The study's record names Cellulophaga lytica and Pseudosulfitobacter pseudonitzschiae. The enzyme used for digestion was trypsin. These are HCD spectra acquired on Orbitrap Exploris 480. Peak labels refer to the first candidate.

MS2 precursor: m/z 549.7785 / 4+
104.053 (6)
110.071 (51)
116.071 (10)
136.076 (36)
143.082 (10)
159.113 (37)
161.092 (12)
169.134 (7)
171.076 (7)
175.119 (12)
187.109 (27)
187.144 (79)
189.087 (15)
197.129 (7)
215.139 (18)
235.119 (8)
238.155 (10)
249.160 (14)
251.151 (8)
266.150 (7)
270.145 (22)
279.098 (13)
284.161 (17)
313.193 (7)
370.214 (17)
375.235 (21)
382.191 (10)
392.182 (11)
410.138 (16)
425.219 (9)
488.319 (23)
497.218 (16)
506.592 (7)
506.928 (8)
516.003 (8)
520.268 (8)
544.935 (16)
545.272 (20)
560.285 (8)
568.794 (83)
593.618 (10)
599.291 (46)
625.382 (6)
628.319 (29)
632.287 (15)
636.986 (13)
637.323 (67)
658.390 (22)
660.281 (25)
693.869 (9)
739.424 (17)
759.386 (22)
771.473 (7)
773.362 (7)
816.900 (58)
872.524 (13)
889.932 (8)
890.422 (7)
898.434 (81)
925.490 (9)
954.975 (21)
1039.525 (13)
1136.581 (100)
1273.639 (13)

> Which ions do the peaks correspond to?
175.12	y1 +R
375.24	y3 +TV
488.32	y4 +L
625.38	y5 +H
313.19	y5(2+)
739.42	y6 +N
370.21	y6(2+)
925.49	y8 +AD
1039.53	y9 +N
520.27	y9(2+)
1136.58	y10 +P
568.79	y10(2+)
1273.64	y11 +H
637.32	y11(2+)
425.22	y11(3+)
693.87	y12(2+) +I
759.39	y13(2+) +M
506.59	y13(3+)
816.90	y14(2+) +D
544.94	y14(3+)
898.43	y15(2+) +Y
599.29	y15(3+)
954.98	y16(2+) +L
636.99	y16(3+)
187.11	b2 +VS
560.29	y10-17(2+)
628.32	y11-18(2+)
270.15	b3-18
159.11	a2
545.27	prec-18(4+)
161.09	internal ST-28
171.08	internal ST-18
187.14	internal TL-28
189.09	internal ST
197.13	internal TL-18
215.14	internal TL
235.12	internal HP
251.15	internal IH
279.10	internal YD
382.19	internal MIH
392.18	internal LYD
410.14	internal YDM
497.22	internal DMIH
104.05	Imm-M
110.07	Imm-H
136.08	Imm-Y
506.93	y13(3+) M+1

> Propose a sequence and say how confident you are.
VSTLYDMIHPNADNHLTVR (confidence 99%)

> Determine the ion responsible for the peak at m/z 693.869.
At m/z 693.869 the ion is y12(2+), which denotes the last 12 residues (IHPNADNHLTVR), charge 2+.